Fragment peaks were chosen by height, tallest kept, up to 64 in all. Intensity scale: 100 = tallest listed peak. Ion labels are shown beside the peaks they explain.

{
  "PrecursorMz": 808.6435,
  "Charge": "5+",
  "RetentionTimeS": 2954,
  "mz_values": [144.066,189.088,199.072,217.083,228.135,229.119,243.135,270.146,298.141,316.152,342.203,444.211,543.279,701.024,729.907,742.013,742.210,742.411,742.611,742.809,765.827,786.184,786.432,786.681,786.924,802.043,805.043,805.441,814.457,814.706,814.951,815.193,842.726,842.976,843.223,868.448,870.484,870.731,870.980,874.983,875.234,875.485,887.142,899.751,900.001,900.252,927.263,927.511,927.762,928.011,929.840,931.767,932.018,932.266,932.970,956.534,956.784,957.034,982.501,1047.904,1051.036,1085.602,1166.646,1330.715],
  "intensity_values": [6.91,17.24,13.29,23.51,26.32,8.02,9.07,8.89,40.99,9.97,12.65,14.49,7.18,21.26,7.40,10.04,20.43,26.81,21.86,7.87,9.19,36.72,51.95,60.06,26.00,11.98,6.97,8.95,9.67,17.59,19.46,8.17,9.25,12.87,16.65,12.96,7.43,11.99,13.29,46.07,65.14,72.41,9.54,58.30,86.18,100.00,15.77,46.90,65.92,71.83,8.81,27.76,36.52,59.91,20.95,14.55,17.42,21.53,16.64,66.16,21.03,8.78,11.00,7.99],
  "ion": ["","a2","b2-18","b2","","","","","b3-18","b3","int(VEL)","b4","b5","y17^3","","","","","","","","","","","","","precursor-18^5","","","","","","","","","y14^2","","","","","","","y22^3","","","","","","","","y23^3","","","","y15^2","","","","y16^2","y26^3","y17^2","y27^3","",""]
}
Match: DTVQVELIPEKKGLFLKHVEYEVSSQRFKSSVYR
Posterior probability: 90%
Calculated mass: 4038.1579 Da
Precursor mass error: +5.8 ppm
Bond coverage: 12 of 33
Protein match: Sorting nexin-8 (SNX8, Q9Y5X2)
Location: 75-108
Species: Homo sapiens
Measured neutral mass: 4038.181 Da

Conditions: The sample material stems from Homo sapiens. Peptides were generated by digestion with trypsin. Fragmentation = HCD.